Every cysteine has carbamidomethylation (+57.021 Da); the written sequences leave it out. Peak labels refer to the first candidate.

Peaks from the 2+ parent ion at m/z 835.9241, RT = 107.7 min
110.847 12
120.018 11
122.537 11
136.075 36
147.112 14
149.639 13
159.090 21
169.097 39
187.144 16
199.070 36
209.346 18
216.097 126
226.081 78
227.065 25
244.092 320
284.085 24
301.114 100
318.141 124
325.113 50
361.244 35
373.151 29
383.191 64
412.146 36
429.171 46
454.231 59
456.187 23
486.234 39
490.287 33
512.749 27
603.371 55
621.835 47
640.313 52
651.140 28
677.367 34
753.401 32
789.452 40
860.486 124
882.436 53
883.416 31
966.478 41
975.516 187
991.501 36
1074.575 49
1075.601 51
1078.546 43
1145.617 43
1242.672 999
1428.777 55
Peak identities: [(147.112, "y1"), (361.244, "y3"), (490.287, "y4"), (603.371, "y5"), (789.452, "y6"), (860.486, "y7"), (975.516, "y8"), (1074.575, "y9"), (1145.617, "y10"), (1242.672, "y11"), (621.835, "y11++"), (244.092, "b2"), (301.114, "b3"), (429.171, "b4"), (226.081, "b2-H2O"), (227.065, "b2-NH3"), (284.085, "b3-NH3"), (412.146, "b4-NH3"), (216.097, "a2"), (169.097, "internal PA"), (373.151, "internal DAW"), (383.191, "internal PAVD"), (454.231, "internal PAVDA"), (486.234, "internal DAWL"), (159.090, "imm. W")]
Proposed peptides:
#1 NEGQPAVDAWLETLK (99%)
PTMs: none; Calculated monoisotopic mass: 1669.8312 Da; Error: +1.5 ppm; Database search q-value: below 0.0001; Neutral mass: 1669.834 Da

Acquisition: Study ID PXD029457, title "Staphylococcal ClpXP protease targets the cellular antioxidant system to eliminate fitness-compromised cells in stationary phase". Sample source (organism): Staphylococcus aureus. Proteins were digested with trypsin. The instrument was Orbitrap Fusion Lumos.